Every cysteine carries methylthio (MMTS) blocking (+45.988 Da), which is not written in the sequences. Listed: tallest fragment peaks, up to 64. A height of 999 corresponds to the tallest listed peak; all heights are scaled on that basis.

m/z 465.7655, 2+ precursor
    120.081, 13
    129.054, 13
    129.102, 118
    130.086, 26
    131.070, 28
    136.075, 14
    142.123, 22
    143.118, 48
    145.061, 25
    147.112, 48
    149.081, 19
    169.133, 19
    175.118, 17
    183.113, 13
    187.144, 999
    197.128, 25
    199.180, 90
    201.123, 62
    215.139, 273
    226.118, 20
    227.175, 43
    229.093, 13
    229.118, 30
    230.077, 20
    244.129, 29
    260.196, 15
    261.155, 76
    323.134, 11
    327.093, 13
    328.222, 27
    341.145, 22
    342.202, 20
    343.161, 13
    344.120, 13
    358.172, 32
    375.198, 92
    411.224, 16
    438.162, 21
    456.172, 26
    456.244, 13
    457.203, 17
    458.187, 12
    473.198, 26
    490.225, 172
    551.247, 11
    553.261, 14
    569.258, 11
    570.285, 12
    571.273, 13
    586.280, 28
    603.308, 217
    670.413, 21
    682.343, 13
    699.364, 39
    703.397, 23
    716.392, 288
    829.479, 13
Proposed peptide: TLLLDNNK (confidence 0.99)
Calculated monoisotopic mass: 929.5182 Da
Explained peaks:
    120.081, 13 [?]
    129.054, 13 [?]
    129.102, 118 [y1-H2O]
    130.086, 26 [y1-NH3]
    131.070, 28 [?]
    136.075, 14 [?]
    142.123, 22 [?]
    143.118, 48 [?]
    145.061, 25 [?]
    147.112, 48 [y1]
    149.081, 19 [?]
    169.133, 19 [?]
    175.118, 17 [?]
    183.113, 13 [?]
    187.144, 999 [a2]
    197.128, 25 [b2-H2O]
    199.180, 90 [LL-CO internal]
    201.123, 62 [LD-CO internal]
    215.139, 273 [b2]
    226.118, 20 [?]
    227.175, 43 [LL internal]
    229.093, 13 [NN internal]
    229.118, 30 [LD internal]
    230.077, 20 [DN internal]
    244.129, 29 [y2-NH3]
    260.196, 15 [?]
    261.155, 76 [y2]
    323.134, 11 [?]
    327.093, 13 [?]
    328.222, 27 [b3]
    341.145, 22 [?]
    342.202, 20 [LLD internal]
    343.161, 13 [LDN internal]
    344.120, 13 [DNN internal]
    358.172, 32 [y3-NH3]
    375.198, 92 [y3]
    411.224, 16 [?]
    438.162, 21 [?]
    456.172, 26 [?]
    456.244, 13 [LLDN internal]
    457.203, 17 [LDNN internal]
    458.187, 12 [?]
    473.198, 26 [y4-NH3]
    490.225, 172 [y4]
    551.247, 11 [?]
    553.261, 14 [?]
    569.258, 11 [?]
    570.285, 12 [?]
    571.273, 13 [?]
    586.280, 28 [y5-NH3]
    603.308, 217 [y5]
    670.413, 21 [?]
    682.343, 13 [?]
    699.364, 39 [y6-NH3]
    703.397, 23 [?]
    716.392, 288 [y6]
    829.479, 13 [y7]

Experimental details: Sampled organism(s): Marchantia polymorpha. Enzymatic digestion was performed using trypsin. Fragment spectra were generated by HCD and measured on Orbitrap Exploris 480.